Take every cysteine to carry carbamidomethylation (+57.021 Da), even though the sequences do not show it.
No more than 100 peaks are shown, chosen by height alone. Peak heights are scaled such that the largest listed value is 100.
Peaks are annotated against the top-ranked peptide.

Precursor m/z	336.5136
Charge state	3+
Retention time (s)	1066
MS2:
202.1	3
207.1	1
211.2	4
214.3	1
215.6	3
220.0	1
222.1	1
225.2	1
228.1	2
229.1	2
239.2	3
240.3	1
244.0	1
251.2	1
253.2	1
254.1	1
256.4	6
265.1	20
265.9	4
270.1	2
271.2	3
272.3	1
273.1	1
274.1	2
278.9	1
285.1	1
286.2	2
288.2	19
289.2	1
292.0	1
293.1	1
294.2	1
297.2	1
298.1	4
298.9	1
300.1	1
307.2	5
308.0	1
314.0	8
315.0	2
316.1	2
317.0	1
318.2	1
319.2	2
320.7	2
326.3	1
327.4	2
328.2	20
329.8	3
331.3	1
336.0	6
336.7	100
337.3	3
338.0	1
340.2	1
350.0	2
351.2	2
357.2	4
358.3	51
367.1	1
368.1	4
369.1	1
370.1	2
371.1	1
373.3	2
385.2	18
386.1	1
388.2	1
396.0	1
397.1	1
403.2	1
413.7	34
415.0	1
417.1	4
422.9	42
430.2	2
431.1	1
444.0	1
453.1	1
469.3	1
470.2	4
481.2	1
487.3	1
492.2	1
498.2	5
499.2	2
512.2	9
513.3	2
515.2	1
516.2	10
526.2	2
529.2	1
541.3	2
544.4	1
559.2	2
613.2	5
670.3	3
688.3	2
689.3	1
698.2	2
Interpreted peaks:
358.3 y6(2+)
422.9 y7(2+)
293.1 b2
512.2 y4-17
265.1 a2 or y4(2+)
513.3 y4-17 M+1
Candidate: YEGEVVRR
P(correct): 0.99
Competing matches: n/a
Modifications: none; Theoretical neutral mass: 1006.5196 Da; Precursor mass error: -0.6 ppm; Explained intensity: 25%; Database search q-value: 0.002; Protein: Large ribosomal subunit protein uL6 (rplF, P46898)

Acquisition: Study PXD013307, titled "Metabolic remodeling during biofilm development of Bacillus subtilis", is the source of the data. Species of origin: Bacillus subtilis subsp. subtilis NCIB 3610 = ATCC 6051 = DSM 10. Experimental condition: strain: NCIB 3610; material: pellicle biofilm cells; time: 28 h. Peptides were produced with trypsin as the protease. Fragmentation used: HCD. Fragment tolerance: 0.5 m/z.